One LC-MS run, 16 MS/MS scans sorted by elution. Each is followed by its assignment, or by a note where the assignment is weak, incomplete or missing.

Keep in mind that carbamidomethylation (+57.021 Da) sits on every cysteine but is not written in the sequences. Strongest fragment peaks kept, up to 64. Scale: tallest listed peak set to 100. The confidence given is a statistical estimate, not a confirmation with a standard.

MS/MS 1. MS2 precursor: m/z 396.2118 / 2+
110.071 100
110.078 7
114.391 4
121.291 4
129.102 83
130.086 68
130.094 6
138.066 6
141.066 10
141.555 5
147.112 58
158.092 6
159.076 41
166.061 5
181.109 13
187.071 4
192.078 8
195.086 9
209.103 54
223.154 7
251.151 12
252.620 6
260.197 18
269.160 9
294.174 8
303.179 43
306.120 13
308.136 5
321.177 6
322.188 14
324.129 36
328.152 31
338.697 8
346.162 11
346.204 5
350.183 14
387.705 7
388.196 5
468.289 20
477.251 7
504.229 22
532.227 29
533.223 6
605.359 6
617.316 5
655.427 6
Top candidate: DAHAHLK
Confidence in the match: likely
Lower-ranked matches: none in contention
Peak labels: y1 +K (147.112); y2 +L (260.197); y4 +AH (468.289); y5++ +H (303.179); y6++ +A (338.697); b2 +DA (187.071); b3 +H (324.129); b5 +AH (532.227); y1-H2O (129.102); y1-NH3 (130.086); b3-H2O (306.120); a2 (159.076); a5 (504.229); internal-AH-CO (181.109); internal-AH (209.103); internal-HL-CO (223.154); internal-HL (251.151); internal-AHL (322.188); internal-HAH (346.162); imm H (110.071)

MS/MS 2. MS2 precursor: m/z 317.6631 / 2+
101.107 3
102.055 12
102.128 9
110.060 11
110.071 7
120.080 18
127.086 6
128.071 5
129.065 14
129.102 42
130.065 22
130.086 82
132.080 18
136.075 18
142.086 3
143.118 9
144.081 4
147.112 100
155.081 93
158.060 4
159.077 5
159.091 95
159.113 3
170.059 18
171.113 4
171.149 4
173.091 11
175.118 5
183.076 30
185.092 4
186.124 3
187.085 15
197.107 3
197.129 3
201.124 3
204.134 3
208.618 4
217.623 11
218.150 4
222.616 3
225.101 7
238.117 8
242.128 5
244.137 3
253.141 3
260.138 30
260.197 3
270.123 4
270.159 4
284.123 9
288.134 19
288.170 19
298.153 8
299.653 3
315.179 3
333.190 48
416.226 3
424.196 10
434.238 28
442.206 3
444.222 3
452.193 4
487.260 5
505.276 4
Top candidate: unassigned

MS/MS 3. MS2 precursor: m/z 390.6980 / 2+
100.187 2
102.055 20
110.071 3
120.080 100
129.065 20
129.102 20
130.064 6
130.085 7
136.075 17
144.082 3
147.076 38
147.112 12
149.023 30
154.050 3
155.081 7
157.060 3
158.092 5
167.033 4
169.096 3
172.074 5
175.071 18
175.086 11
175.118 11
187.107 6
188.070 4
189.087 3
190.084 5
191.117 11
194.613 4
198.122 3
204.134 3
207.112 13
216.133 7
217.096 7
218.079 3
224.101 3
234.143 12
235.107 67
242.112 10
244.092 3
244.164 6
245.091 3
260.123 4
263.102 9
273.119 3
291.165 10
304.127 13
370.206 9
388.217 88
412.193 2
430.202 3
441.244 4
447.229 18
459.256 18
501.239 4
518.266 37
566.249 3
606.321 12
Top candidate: SSFAPGSK
Confidence in the match: near certain
Lower-ranked matches: none in contention
Share of listed intensity explained: 64% | Bonds covered: 6 of 7
Peak labels: y1 +K (147.112); y2 +S (234.143); y3 +G (291.165); y4 +P (388.217); y4++ (194.613); y5 +A (459.256); y6 +F (606.321); b2 +SS (175.071); y1-H2O (129.102); y1-NH3 (130.085); y2-H2O (216.133); y4-H2O (370.206); y5-H2O (441.244); b2-H2O (157.060); b3-H2O (304.127); a2 (147.076); internal-PG (155.081); internal-AP (169.096); internal-SF-CO (207.112); internal-SF-H2O (217.096); internal-PGS-H2O (224.101); internal-SF (235.107); internal-PGS (242.112); imm F (120.080)

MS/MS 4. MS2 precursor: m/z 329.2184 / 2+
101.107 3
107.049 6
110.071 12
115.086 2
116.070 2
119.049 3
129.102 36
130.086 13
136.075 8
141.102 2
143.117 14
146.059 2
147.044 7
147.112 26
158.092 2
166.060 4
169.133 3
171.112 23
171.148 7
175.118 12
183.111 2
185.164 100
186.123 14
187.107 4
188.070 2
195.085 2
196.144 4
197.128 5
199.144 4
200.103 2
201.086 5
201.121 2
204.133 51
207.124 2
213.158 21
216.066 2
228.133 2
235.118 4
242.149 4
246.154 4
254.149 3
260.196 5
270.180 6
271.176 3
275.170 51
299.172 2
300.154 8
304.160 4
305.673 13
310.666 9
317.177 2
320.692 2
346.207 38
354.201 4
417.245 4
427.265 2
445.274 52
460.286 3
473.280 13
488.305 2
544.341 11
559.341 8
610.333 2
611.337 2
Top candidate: LVVAAGK
Confidence in the match: near certain
Lower-ranked matches: none in contention
Share of listed intensity explained: 72% | Bonds covered: 6 of 6
Peak labels: y1 +K (147.112); y2 +G (204.133); y3 +A (275.170); y4 +A (346.207); y5 +V (445.274); y6 +V (544.341); b2 +LV (213.158); y1-H2O (129.102); y1-NH3 (130.086); y2-H2O (186.123); y2-NH3 (187.107); a2 (185.164); internal-VA-CO (143.117); internal-VA (171.112); internal-VV-CO (171.148); internal-VV (199.144); internal-AAG (200.103); internal-VAA (242.149); internal-VVA (270.180); internal-VAAG (299.172); imm K (101.107)

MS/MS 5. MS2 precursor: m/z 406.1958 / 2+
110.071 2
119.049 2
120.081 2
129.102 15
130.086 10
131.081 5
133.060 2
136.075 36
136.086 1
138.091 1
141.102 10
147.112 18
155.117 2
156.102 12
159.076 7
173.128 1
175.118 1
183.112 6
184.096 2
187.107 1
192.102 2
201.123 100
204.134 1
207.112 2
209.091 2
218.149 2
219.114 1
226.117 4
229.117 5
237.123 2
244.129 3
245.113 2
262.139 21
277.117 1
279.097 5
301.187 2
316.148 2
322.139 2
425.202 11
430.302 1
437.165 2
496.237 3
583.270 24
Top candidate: DISAYDK
Confidence in the match: likely
Lower-ranked matches: none in contention
Peak labels: y1 +K (147.112); y2 +D (262.139); y3 +Y (425.202); y4 +A (496.237); y5 +S (583.270); b2 +DI (229.117); b3 +S (316.148); y1-H2O (129.102); y1-NH3 (130.086); y2-H2O (244.129); y2-NH3 (245.113); a2 (201.123); internal-SA-CO (131.081); internal-SA (159.076); internal-YD (279.097); internal-SAY (322.139); internal-SAYD (437.165); imm Y (136.075)

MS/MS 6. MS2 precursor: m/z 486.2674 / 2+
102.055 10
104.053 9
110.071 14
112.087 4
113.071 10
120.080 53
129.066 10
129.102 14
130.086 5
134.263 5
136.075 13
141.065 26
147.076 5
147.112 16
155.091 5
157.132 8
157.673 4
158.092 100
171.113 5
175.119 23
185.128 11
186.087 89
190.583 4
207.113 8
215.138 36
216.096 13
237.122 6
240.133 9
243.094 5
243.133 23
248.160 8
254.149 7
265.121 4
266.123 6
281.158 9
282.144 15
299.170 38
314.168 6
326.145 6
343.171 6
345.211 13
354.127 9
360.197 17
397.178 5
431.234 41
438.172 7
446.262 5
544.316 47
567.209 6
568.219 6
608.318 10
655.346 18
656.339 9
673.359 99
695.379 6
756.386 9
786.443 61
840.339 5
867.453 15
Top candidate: NAIELAGQR
Confidence in the match: very likely
Lower-ranked matches: none in contention
Share of listed intensity explained: 66% | Bonds covered: 6 of 8
Peak labels: y1 +R (175.119); y3 +GQ (360.197); y4 +A (431.234); y5 +L (544.316); y6 +E (673.359); y7 +I (786.443); b2 +NA (186.087); b3 +I (299.170); y3-NH3 (343.171); y6-H2O (655.346); y6-NH3 (656.339); b3-H2O (281.158); b3-NH3 (282.144); a2 (158.092); internal-AG (129.066); internal-AI-CO (157.132); internal-AI (185.128); internal-IE-CO (215.138); internal-IE (243.133); internal-AIE (314.168); imm E (102.055); imm R-NH3 (112.087)

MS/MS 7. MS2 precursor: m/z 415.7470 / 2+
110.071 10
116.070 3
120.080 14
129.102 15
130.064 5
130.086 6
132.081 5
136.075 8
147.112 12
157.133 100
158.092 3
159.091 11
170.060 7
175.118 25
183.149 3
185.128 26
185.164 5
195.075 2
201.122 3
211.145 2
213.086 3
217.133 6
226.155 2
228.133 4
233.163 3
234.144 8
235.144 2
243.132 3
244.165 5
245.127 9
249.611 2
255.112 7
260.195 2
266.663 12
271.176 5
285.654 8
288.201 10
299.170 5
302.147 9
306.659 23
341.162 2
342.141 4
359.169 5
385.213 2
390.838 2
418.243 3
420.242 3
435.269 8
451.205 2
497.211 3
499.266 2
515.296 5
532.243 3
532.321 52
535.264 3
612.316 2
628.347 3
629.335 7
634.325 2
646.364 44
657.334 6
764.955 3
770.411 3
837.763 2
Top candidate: AINPFIR
Confidence in the match: very likely
Lower-ranked matches: none in contention
Share of listed intensity explained: 61% | Bonds covered: 5 of 6
Peak labels: y1 +R (175.118); y2 +I (288.201); y3 +F (435.269); y4 +P (532.321); y4++ (266.663); y5 +N (646.364); b2 +AI (185.128); b3 +N (299.170); y1-NH3 (158.092); y3-NH3 (418.243); y4-NH3 (515.296); y5-NH3 (629.335); a2 (157.133); a3 (271.176); internal-PF-CO (217.133); internal-IN (228.133); internal-PF (245.127); internal-NPF (359.169); imm F (120.080)

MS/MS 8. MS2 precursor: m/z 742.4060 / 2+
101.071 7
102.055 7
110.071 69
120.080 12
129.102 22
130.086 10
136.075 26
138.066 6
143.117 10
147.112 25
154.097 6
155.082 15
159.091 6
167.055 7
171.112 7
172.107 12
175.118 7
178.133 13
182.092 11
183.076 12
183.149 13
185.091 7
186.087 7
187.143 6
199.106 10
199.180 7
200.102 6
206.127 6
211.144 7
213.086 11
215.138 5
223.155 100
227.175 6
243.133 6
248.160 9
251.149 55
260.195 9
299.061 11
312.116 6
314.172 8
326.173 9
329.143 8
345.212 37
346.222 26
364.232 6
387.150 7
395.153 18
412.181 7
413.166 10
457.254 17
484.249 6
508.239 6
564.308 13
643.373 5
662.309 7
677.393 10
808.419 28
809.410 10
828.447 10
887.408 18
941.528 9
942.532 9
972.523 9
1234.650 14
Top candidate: QAETILNAANIPTK
Confidence in the match: near certain
Lower-ranked matches: none in contention
Share of listed intensity explained: 25% | Bonds covered: 8 of 13
Peak labels: y1 +K (147.112); y2 +T (248.160); y3 +P (345.212); y6 +ANI (643.373); y8 +NA (828.447); y9 +L (941.528); b2 +QA (200.102); b3 +E (329.143); y1-H2O (129.102); y1-NH3 (130.086); b2-H2O (182.092); b2-NH3 (183.076); b3-NH3 (312.116); b4-H2O (412.181); b4-NH3 (413.166); a1 (101.071); a2 (172.107); imm E (102.055); y9 13C (942.532)

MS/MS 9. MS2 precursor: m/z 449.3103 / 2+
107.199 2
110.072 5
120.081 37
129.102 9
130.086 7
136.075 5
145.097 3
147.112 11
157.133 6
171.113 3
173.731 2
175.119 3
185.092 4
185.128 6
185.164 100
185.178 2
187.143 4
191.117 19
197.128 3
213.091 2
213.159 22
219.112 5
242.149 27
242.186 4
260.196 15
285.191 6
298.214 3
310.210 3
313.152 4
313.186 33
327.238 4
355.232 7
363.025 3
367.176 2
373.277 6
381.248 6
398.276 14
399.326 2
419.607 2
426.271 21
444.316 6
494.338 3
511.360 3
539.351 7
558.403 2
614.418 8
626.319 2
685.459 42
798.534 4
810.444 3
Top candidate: VIAGLAILK
Confidence in the match: near certain
Lower-ranked matches: none in contention
Share of listed intensity explained: 63% | Bonds covered: 7 of 8
Peak labels: y1 +K (147.112); y2 +L (260.196); y3 +I (373.277); y4 +A (444.316); y6 +GL (614.418); y7 +A (685.459); y8 +I (798.534); b2 +VI (213.159); y1-H2O (129.102); y1-NH3 (130.086); y2-H2O (242.186); a2 (185.164); internal-IA-CO (157.133); internal-GL (171.113); internal-IA (185.128); internal-IAG (242.149); internal-AGLA (313.186); internal-IAGL (355.232)

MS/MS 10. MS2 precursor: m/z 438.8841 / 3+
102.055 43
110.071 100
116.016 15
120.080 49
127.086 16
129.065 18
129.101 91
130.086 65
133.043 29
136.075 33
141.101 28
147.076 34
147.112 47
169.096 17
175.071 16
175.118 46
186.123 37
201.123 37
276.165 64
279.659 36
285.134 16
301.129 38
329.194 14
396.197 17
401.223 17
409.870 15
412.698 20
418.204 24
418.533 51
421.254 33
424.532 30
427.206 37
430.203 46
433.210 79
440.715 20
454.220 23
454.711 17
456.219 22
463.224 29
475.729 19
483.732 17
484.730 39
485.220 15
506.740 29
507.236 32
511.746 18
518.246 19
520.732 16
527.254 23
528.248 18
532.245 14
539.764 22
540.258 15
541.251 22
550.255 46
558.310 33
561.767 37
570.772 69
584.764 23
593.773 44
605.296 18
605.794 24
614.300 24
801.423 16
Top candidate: unknown

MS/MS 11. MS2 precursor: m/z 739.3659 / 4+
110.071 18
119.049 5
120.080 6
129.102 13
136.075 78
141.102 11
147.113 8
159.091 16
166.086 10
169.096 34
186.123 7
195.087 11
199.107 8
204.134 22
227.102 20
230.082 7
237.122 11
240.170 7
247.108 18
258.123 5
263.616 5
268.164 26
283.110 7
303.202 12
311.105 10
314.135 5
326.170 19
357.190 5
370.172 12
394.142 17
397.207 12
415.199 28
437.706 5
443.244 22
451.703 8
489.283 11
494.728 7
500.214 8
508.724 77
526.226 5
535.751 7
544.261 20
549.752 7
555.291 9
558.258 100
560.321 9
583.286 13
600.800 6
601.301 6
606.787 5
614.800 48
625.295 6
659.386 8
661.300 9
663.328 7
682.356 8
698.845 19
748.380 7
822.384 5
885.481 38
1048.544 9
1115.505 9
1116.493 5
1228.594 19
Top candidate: none found

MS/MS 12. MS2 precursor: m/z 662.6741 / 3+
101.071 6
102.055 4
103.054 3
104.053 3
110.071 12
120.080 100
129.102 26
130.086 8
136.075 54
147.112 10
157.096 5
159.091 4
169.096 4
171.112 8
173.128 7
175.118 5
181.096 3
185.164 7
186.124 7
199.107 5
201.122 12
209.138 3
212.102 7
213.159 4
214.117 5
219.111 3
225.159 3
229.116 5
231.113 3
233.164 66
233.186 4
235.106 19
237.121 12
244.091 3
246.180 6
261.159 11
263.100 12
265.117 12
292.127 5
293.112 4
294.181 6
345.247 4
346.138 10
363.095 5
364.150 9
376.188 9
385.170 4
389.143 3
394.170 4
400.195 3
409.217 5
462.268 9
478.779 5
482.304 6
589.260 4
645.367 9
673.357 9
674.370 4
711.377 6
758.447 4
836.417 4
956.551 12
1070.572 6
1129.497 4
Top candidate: none found

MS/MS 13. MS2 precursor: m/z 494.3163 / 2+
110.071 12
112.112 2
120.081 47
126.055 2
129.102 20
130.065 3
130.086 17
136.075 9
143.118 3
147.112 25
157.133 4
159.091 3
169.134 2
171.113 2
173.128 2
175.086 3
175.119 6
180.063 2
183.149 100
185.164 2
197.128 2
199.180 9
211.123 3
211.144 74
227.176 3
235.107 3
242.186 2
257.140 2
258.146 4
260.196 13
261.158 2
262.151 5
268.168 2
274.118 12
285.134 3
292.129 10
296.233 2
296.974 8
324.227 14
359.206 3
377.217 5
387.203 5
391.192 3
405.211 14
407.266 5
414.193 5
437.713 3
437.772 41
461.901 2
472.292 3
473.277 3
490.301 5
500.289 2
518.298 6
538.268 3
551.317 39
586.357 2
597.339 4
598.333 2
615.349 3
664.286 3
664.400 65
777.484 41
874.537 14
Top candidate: IPLIGSFLK
Confidence in the match: toss-up
Lower-ranked matches: LPLIGSFLK, toss-up
Peak labels (top candidate): y1 +K (147.112); y2 +L (260.196); y3 +F (407.266); y5 +GS (551.317); y6 +I (664.400); y7 +L (777.484); y8 +P (874.537); y8++ (437.772); b2 +IP (211.144); b3 +L (324.227); y1-H2O (129.102); y1-NH3 (130.086); y2-H2O (242.186); a2 (183.149); a3 (296.233); internal-IG-CO (143.118); internal-IG (171.113); internal-LI-CO (199.180); internal-LI (227.176); internal-SF (235.107); internal-IGS (258.146); internal-FL (261.158); internal-GSF-H2O (274.118); internal-GSF (292.129); internal-IGSF (405.211); internal-PLIGSF (615.349); imm F (120.081)

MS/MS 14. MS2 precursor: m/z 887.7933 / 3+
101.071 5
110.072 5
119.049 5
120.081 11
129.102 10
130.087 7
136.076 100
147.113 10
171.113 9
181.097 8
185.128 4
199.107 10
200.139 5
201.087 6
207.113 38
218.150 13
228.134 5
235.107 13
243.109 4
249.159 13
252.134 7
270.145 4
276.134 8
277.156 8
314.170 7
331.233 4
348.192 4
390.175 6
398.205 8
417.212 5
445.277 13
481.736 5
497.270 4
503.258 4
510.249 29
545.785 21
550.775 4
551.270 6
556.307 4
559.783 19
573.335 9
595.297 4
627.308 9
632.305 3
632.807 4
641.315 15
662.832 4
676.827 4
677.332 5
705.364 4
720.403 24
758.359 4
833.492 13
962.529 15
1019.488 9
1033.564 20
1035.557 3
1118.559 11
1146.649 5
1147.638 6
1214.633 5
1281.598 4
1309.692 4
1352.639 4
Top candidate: no peptide assigned

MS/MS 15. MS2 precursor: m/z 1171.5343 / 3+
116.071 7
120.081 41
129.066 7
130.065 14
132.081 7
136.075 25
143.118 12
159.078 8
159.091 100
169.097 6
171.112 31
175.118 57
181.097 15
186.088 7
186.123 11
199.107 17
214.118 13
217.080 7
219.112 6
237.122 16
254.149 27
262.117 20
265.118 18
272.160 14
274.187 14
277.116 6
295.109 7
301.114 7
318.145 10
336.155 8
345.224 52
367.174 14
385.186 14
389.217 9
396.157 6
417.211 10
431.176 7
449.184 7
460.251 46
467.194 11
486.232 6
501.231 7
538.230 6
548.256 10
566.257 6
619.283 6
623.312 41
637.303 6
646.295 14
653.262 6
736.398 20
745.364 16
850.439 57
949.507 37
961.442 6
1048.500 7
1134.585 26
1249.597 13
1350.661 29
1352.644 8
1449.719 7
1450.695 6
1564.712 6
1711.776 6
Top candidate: not identified

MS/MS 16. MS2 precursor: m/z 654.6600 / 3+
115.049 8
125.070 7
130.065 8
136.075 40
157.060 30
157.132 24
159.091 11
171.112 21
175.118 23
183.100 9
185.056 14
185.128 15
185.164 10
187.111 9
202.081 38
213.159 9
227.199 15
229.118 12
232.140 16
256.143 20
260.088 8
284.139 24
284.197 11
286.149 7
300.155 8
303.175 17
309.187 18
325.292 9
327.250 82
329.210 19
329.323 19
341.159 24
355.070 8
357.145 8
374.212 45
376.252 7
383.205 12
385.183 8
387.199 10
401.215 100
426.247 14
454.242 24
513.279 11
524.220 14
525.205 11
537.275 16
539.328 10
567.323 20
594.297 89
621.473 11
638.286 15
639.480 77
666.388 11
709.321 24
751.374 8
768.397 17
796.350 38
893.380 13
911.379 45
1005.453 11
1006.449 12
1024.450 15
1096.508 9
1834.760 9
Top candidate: unknown

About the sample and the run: Protein cleavage by trypsin. Which instrument and fragmentation? Q Exactive and HCD.